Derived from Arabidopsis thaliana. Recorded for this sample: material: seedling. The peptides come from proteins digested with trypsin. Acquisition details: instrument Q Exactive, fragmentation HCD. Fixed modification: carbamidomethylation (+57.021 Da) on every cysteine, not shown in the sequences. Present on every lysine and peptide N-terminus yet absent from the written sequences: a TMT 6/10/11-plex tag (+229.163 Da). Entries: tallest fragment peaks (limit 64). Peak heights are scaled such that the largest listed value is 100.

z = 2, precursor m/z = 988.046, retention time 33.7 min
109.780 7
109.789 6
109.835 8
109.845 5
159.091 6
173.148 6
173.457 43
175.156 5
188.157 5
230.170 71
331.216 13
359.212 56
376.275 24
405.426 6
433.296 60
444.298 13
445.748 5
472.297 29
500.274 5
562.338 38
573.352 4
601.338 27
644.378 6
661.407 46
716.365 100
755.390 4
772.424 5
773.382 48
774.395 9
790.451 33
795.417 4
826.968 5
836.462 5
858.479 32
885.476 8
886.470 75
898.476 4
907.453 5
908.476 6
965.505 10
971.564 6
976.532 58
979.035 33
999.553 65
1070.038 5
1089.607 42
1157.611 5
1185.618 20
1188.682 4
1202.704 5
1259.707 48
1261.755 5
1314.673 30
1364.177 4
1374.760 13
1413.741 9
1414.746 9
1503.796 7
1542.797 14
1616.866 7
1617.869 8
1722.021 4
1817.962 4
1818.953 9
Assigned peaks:
  716.365 b4
  886.470 b6
  230.170 intact tag
  999.553 b7
  433.296 y2
  976.532 y6
  359.212 b1
  1259.707 y9
  773.382 b5
  661.407 y4
  1089.607 y7
  562.338 y3
  790.451 y5
  979.035 p-H2O++
  858.479 a6
  1314.673 b9
  472.297 b2
  601.338 b3
  376.275 y1
  1542.797 b11
  444.298 a2
  331.216 a1
  1414.746 b10 M+1
  1413.741 b10
  1617.869 y12 M+1
  1503.796 y11
  1616.866 y12
  644.378 y4-NH3
  159.091 W immonium
  971.564 a7
  1202.704 y8
Putative peptide: EIEN(+0.98)GILWEVEGK, very strong, 99%
Modified residues: deamidation on N4
Formula: C84[13C]8H145N17[15N]2O28
Explained intensity: 80%
Bonds covered: 12 of 12
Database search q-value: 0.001
Observed mass: 1974.077 Da